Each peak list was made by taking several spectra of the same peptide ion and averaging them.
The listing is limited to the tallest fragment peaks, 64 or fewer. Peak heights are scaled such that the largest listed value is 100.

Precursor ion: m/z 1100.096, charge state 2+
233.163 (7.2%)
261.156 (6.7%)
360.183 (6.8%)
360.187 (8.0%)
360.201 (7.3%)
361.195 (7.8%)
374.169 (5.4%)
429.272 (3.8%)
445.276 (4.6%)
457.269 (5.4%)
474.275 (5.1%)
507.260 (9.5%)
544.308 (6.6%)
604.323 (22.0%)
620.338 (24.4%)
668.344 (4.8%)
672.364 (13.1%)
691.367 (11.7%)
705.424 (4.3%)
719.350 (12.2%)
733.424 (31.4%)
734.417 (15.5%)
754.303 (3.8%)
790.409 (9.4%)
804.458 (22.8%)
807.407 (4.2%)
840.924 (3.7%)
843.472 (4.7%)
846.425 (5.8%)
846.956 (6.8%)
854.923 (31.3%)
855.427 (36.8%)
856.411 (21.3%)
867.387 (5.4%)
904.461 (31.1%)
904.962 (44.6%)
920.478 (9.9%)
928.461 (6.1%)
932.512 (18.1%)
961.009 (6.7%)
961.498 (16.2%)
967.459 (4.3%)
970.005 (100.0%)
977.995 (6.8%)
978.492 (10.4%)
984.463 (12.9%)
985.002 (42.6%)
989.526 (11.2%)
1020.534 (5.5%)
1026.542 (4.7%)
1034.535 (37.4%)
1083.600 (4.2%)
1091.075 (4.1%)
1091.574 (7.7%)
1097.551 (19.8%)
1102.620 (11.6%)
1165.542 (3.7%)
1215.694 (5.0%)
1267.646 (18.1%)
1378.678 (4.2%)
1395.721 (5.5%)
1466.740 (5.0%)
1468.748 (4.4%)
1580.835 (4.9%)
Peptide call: FIPVYLAQGILQHDPFEVL
Estimated probability: 0.99
Modifications: none; Elemental formula: C107H159N23O27; Intensity explained: 69%; Bond coverage: 17 of 18
Interpreted peaks: a2 (233.16) | b2 (261.16) | PVY internal (360.19) | y3 (360.20) | PFE internal (374.17) | b4 (457.27) | y4 (507.26) | PVYLA internal (544.31) | y5 (604.32) | b5 (620.34) | PVYLAQ internal (672.36) | a6 (705.42) | y6 (719.35) | b6 (733.42) | b6 isotope (734.42) | y14++ (790.41) | b7 (804.46) | b15++ (846.96) | y7 (856.41) | b16++ (920.48) | b8 (932.51) | y17-H2O++ (961.01) | y17-NH3++ (961.50) | y8-NH3 (967.46) | y17++ (970.01) | y8 (984.46) | b17++ (985.00) | b9 (989.53) | y18++ (1026.54) | b18++ (1034.54) | precursor-H2O++ (1091.08) | precursor-NH3++ (1091.57) | y9 (1097.55) | b10 (1102.62) | b11 (1215.69) | y11 (1267.65) | y12-NH3 (1378.68) | y12 (1395.72) | y13 (1466.74)

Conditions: Sample: Zea mays. Note that fragmentation was by CID.